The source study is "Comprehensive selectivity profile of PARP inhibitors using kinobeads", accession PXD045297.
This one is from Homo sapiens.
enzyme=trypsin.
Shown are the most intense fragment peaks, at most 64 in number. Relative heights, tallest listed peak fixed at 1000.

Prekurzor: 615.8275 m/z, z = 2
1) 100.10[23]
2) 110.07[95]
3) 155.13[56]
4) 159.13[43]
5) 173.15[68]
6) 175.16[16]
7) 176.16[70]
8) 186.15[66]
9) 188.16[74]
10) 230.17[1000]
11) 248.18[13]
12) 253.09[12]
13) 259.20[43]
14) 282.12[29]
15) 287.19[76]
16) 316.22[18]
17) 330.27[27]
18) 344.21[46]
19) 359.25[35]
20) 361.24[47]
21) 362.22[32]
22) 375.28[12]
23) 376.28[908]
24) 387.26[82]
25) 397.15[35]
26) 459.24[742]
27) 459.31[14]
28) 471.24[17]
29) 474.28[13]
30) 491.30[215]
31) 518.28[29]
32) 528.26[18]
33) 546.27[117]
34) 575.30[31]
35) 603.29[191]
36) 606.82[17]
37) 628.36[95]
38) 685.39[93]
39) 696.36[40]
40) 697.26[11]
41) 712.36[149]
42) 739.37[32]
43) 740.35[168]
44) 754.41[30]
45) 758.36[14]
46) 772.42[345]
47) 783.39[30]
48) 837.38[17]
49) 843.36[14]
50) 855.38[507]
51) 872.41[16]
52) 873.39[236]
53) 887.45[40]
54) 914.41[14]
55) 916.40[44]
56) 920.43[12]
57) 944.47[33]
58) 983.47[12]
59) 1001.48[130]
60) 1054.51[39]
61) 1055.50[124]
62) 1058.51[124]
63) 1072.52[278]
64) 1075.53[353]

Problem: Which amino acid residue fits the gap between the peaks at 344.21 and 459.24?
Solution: The gap comes to 115.03. The residue that fits is aspartate (D), residue mass 115.03.

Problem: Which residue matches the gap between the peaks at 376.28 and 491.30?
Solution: The gap is 115.02, which matches aspartate (D), residue mass 115.03.

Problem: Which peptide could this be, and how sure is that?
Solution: [TMT6plex]-GGDSGHDK[TMT6plex]
Assignment confidence: near certain
Other contenders: none found

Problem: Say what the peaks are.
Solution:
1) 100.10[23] [unassigned]
2) 110.07[95] [H immonium]
3) 155.13[56] [unassigned]
4) 159.13[43] [unassigned]
5) 173.15[68] [unassigned]
6) 175.16[16] [unassigned]
7) 176.16[70] [unassigned]
8) 186.15[66] [unassigned]
9) 188.16[74] [unassigned]
10) 230.17[1000] [intact tag]
11) 248.18[13] [unassigned]
12) 253.09[12] [int(HD)]
13) 259.20[43] [a1]
14) 282.12[29] [int(SGH)]
15) 287.19[76] [b1]
16) 316.22[18] [a2]
17) 330.27[27] [unassigned]
18) 344.21[46] [b2]
19) 359.25[35] [y1-17]
20) 361.24[47] [unassigned]
21) 362.22[32] [unassigned]
22) 375.28[12] [unassigned]
23) 376.28[908] [y1]
24) 387.26[82] [unassigned]
25) 397.15[35] [int(DSGH)]
26) 459.24[742] [b3]
27) 459.31[14] [unassigned]
28) 471.24[17] [unassigned]
29) 474.28[13] [y2-17]
30) 491.30[215] [y2]
31) 518.28[29] [a4]
32) 528.26[18] [b4-18]
33) 546.27[117] [b4]
34) 575.30[31] [a5]
35) 603.29[191] [b5]
36) 606.82[17] [p-18^2+]
37) 628.36[95] [y3]
38) 685.39[93] [y4]
39) 696.36[40] [unassigned]
40) 697.26[11] [unassigned]
41) 712.36[149] [a6]
42) 739.37[32] [unassigned]
43) 740.35[168] [b6]
44) 754.41[30] [unassigned]
45) 758.36[14] [unassigned]
46) 772.42[345] [y5]
47) 783.39[30] [unassigned]
48) 837.38[17] [b7-18]
49) 843.36[14] [unassigned]
50) 855.38[507] [b7]
51) 872.41[16] [unassigned]
52) 873.39[236] [unassigned]
53) 887.45[40] [y6]
54) 914.41[14] [unassigned]
55) 916.40[44] [unassigned]
56) 920.43[12] [unassigned]
57) 944.47[33] [y7]
58) 983.47[12] [unassigned]
59) 1001.48[130] [unassigned]
60) 1054.51[39] [unassigned]
61) 1055.50[124] [unassigned]
62) 1058.51[124] [unassigned]
63) 1072.52[278] [unassigned]
64) 1075.53[353] [unassigned]

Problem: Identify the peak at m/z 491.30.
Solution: Ion: y2. m/z: 491.30. Corresponds to the last 2 residues (DK), charge 1+.

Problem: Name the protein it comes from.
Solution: Ribosomal protein S6 kinase alpha-5 (RPS6KA5, O75582), residues 227 to 234.

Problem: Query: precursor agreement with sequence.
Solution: Using the theoretical m/z of 615.8276, one obtains an error of -0.1 ppm.

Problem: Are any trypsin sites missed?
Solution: None present.